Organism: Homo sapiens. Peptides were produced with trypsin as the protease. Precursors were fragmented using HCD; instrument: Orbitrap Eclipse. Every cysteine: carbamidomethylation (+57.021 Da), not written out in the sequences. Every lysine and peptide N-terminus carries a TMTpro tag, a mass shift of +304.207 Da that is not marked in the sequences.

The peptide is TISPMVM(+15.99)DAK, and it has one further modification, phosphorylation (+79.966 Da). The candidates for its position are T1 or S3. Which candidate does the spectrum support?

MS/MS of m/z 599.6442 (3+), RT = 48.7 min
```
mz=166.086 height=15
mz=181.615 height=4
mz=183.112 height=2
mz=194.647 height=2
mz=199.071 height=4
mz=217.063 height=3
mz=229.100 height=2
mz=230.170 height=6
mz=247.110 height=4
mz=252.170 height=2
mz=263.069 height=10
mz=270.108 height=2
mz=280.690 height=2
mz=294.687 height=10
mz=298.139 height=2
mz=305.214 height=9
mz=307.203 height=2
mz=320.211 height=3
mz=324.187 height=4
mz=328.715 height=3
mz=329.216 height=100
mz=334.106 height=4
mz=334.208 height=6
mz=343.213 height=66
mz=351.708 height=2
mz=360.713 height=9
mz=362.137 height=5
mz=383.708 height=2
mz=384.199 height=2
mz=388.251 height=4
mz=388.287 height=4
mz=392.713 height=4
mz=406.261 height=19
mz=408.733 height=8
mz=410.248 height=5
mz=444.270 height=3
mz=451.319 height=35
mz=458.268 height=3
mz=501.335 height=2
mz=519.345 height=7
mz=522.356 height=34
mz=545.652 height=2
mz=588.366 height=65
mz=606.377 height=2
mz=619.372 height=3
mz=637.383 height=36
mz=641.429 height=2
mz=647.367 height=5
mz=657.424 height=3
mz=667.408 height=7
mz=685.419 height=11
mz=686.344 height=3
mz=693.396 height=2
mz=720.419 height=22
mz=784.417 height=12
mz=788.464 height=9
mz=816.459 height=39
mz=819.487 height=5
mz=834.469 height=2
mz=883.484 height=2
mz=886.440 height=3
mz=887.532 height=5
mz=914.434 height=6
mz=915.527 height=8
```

S3 is the modified position, so the peptide reads TIS(+79.97)PMVM(+15.99)DAK. S3 fits b1 at 406.261 and b2 at 519.345; the alternative, T1, fails to.

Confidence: confident
Annotation:
| m/z | ion |
|---|---|
| 229.10 | int. PM |
| 247.11 | int. VM(+15.99) |
| 263.07 | int. M(+15.99)D |
| 305.21 | cleaved tag |
| 334.11 | int. M(+15.99)DA |
| 360.71 | y4-CH4SO 2+ |
| 362.14 | int. VM(+15.99)D |
| 383.71 | y4-H2O 2+ |
| 384.20 | y4-NH3 2+ |
| 392.71 | y4 2+ |
| 406.26 | b1 |
| 451.32 | y1 |
| 501.34 | b2-H2O |
| 519.35 | b2 |
| 522.36 | y2 |
| 588.37 | b3-H3PO4 |
| 619.37 | y3-H2O |
| 637.38 | y3 |
| 685.42 | b4-H3PO4 |
| 686.34 | b3 |
| 720.42 | y4-CH4SO |
| 784.42 | y4 |
| 816.46 | b5-H3PO4 |
| 819.49 | y5-CH4SO |
| 883.48 | y5 |
| 886.44 | a5 |
| 914.43 | b5 |
| 915.53 | b6-H3PO4 |